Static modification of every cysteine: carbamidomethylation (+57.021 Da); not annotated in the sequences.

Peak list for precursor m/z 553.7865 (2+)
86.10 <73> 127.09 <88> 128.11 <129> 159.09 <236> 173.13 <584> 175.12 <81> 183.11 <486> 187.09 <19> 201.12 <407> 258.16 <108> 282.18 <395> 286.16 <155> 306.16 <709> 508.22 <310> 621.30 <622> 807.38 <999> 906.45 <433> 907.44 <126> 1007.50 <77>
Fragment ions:
- y1, 175.12
- y2, 306.16
- y4, 508.22
- y5, 621.30
- y6, 807.38
- y7, 906.45
- y8, 1007.50
- b2, 201.12
- b2-H2O, 183.11
- b3-H2O, 282.18
- a2, 173.13
- int VW-CO, 258.16
- int VW, 286.16
- Imm-L/I, 86.10
- Imm-W, 159.09
Putative peptide: VTVWLSDMR
Chance of being right: 0.99
PTMs: none
Theoretical neutral mass: 1105.5590 Da
Explained intensity: 94%
Cleavages seen: 7 of 8
Protein's organism: Pseudomonas putida
Precursor neutral mass: 1105.558 Da
Stretches of unproven order: S6-D7

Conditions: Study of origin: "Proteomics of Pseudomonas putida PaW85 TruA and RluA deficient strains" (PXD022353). Biological source: Pseudomonas putida KT2440. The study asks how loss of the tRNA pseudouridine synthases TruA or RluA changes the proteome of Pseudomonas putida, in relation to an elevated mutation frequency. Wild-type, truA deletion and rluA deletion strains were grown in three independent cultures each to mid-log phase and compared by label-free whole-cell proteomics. Conditions of this sample: strain: PaW85 (KT2440 isogenic); material: whole cells; genotype: rluA deletion; medium: M9 glucose + casamino acids; time: mid-log phase. The digesting enzyme was trypsin. Spectrometer: LTQ Orbitrap XL.